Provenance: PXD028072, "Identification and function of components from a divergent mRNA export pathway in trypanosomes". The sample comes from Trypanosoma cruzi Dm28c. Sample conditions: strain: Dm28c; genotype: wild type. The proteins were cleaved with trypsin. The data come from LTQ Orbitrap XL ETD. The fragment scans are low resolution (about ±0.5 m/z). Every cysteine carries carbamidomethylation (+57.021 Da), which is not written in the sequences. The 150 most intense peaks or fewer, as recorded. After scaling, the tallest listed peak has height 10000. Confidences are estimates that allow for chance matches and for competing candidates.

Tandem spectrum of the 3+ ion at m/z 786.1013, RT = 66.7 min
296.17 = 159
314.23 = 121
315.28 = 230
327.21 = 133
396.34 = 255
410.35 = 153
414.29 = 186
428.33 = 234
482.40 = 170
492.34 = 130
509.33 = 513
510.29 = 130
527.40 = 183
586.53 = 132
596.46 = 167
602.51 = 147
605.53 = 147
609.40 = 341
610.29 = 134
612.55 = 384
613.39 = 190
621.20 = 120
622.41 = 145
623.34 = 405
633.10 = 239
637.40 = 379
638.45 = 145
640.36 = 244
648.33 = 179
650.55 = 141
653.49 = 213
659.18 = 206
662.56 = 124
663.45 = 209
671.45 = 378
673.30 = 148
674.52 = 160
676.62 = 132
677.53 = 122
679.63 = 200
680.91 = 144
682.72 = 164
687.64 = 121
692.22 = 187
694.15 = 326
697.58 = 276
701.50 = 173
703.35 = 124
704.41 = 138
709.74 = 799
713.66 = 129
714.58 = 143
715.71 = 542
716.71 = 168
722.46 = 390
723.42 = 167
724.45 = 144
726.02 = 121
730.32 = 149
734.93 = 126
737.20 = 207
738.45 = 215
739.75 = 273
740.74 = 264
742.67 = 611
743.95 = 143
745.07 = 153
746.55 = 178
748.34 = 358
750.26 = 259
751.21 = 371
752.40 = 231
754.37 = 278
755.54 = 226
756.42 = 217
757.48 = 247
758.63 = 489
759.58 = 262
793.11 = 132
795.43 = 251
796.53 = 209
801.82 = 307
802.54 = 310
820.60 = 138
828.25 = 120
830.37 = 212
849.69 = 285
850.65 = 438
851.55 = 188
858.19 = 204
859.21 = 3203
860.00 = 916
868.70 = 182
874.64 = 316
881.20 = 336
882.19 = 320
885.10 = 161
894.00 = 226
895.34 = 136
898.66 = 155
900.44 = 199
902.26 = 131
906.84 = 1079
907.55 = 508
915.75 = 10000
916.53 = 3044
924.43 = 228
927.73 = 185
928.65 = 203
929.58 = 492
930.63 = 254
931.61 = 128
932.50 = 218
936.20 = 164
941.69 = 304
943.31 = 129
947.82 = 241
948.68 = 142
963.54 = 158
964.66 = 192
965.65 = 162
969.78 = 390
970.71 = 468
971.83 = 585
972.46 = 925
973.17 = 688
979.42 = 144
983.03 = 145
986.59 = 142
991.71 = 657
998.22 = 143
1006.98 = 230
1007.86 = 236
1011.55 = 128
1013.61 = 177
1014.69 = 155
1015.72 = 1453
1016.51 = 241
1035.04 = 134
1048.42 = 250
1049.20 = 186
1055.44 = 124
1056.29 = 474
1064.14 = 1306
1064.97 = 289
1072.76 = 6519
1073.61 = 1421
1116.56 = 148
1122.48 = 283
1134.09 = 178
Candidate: IVNSILNSQELTALWKEELR - very high
Formula: C105H174N28O33
Monoisotopic mass: 2355.2798 Da
Precursor mass error: +1.0 ppm
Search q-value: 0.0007
Protein match: aspartate transaminase (TCDM_00869, V5BVY2)
Location: 314-333
Organism: Trypanosoma cruzi
Peak annotations: 973.17: y7, 859.21: y14^2, 915.75: y15^2, 972.46: y16^2, 1015.72: y17^2, 1072.76: y18^2, 1064.14: y18-NH3^2, 906.84: y15-NH3^2 or y15-H2O^2